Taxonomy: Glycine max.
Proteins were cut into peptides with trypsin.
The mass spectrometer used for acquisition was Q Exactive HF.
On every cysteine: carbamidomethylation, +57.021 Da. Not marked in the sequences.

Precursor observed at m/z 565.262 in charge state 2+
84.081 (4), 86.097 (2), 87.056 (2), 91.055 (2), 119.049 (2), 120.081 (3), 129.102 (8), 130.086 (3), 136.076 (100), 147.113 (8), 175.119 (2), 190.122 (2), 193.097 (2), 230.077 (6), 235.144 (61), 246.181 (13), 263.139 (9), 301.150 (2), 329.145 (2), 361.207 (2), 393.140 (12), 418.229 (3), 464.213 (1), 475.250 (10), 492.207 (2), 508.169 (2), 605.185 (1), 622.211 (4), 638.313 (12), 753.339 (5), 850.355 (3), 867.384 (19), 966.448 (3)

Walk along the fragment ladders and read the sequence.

The precursor at m/z 565.262 with charge 2+ has a neutral mass of 1128.509 Da.

With water plus a proton (19.018) as the starting point, the y ladder from the C-terminus reads:
y1 147.113: +128.095 = K
y2 246.181: +99.068 = V
y3 361.207: +115.026 = D
y4 418.229: +57.022 = G
y5 475.250: +57.021 = G
y6 638.313: +163.063 = Y
y7 753.339: +115.026 = D
y8 867.384: +114.045 = N
y9 966.448: +99.064 = V
Remainder from the last y ion to MH+: 163.07 = Y

Beginning at a proton (1.007), read the b ions from the N-terminus:
b2 263.139: +262.132 = possibly V + Y (order not shown)
b4 492.207: +229.068 = possibly D + N (order not shown)

For the matched peptide, YVNDYGGDVK, the calculated mass is 1128.509 Da.

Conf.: 99%
Matched peaks: 84.081 -> Imm-K-NH3, 87.056 -> Imm-N, 129.102 -> y1-H2O, 130.086 -> y1-NH3, 136.076 -> Imm-Y, 147.113 -> y1, 230.077 -> internal-ND, 235.144 -> a2, 246.181 -> y2, 263.139 -> b2, 329.145 -> internal-VND, 361.207 -> y3, 393.140 -> internal-NDY, 418.229 -> y4, 464.213 -> a4, 475.250 -> y5, 492.207 -> b4, 638.313 -> y6, 753.339 -> y7, 850.355 -> y8-NH3, 867.384 -> y8, 966.448 -> y9